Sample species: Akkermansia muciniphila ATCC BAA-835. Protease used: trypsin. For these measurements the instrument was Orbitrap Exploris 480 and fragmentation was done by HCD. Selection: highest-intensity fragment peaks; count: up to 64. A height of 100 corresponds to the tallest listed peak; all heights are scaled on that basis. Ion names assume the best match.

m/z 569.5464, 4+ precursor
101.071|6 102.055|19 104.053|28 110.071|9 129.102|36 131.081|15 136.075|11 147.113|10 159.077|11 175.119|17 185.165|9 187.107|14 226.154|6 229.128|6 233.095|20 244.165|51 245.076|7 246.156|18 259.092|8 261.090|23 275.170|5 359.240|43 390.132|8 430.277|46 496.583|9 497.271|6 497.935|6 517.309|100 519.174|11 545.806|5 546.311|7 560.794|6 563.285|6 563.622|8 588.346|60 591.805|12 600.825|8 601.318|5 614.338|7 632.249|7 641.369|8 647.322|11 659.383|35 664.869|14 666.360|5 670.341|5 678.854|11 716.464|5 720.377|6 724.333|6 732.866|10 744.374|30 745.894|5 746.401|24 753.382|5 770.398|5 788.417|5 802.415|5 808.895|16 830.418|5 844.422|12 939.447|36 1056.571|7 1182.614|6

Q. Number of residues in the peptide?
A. Residues: 21.

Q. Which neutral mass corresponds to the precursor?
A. The m/z less the proton mass (1.00728), all multiplied by 4, is 2274.156 Da.

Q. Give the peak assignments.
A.
101.071: imm(Q)
102.055: imm(E)
104.053: imm(M)
131.081: internal AS-CO
159.077: internal AS
175.119: y(1)
229.128: y(2)-NH3
233.095: a(2)
245.076: internal DE
246.156: y(2)
259.092: internal EE
261.090: b(2)
359.240: y(3)
390.132: b(3)
430.277: y(4)
496.583: b(13)+++
517.309: y(5)
519.174: b(4)
588.346: y(6)
641.369: y(7)-H2O
659.383: y(7)
744.374: b(13)++
808.895: b(14)++
844.422: b(15)++

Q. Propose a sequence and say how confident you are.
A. MEEELKSKVIGQDEAASAIAR
Match probability: 99%
Runners-up: none found

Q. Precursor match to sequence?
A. The calculated m/z is 569.5454, so the error is +1.7 ppm.